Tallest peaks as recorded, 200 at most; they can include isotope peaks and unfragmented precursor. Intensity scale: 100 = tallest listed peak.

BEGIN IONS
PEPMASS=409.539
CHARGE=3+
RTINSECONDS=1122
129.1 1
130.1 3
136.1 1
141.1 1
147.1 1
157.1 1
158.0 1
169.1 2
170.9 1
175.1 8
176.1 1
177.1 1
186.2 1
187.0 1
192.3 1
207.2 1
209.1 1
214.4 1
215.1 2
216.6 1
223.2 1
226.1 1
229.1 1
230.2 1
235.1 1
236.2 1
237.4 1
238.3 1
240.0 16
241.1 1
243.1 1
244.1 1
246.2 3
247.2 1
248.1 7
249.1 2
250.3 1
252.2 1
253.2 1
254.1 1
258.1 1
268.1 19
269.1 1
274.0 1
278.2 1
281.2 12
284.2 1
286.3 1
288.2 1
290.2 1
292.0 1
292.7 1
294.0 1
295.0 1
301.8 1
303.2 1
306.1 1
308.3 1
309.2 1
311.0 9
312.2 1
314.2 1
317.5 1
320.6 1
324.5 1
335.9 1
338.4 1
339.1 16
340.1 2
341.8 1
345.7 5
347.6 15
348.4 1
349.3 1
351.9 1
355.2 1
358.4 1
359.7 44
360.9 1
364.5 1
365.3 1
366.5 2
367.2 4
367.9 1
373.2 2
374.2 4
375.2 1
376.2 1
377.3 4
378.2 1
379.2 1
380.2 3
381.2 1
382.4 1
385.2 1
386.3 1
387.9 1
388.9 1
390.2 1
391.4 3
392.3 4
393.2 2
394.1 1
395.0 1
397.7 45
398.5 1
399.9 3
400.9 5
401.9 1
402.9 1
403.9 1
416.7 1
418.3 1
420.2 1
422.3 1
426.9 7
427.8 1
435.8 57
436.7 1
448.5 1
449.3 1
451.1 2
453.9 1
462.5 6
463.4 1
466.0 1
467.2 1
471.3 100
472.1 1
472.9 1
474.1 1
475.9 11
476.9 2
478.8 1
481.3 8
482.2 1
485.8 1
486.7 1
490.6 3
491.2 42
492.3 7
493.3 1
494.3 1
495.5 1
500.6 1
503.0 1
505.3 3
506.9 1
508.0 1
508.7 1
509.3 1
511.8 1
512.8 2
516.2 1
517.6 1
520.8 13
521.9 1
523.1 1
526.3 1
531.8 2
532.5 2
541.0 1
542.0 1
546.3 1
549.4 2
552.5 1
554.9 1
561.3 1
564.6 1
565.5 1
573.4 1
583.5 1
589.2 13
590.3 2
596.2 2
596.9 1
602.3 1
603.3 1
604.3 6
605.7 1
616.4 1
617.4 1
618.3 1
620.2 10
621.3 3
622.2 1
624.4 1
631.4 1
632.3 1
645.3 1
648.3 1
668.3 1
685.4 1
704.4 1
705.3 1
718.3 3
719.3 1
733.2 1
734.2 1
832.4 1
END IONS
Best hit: EGVAHIENETK
Assignment confidence: 0.99
Other possibilities: none
PTMs: none; Monoisotopic mass: 1225.5939 Da; Intensity explained: 61%; Observed mass: 1225.595 Da; Order not fixed by the main ion series: T10-K11
Matched peaks: 471.3 y8++, 435.8 y7++, 359.7 b7-H2O++, 491.2 y4, 268.1 b3-H2O, 339.1 b4-H2O, 347.6 y9+++, 589.2 b6-H2O, 520.8 y9++, 620.2 y5, 311.0 y5++, 481.3 b9-H2O++, 248.1 y2, 492.3 y4 isotope, 377.3 y3, 367.2 y6++, 718.3 b7-H2O, 621.3 y5 isotope, 246.2 y4++, 130.1 y1-NH3, 549.4 y10++, 169.1 b2-H2O, 590.3 b6-H2O isotope, 719.3 b7-H2O isotope, 378.2 y3 isotope

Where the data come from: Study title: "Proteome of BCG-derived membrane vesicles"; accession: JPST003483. The sample derives from Mycobacterium tuberculosis variant bovis BCG. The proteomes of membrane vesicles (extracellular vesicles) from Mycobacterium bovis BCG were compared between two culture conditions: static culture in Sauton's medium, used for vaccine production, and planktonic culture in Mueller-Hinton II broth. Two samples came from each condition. Sample details: strain: BCG; material: membrane vesicles; extract: SDS-PAGE in-gel tryptic digest. The proteins were cleaved with trypsin. Instrument of acquisition: LTQ Orbitrap Velos Pro. MS2 resolution: low (0.5 m/z tolerance).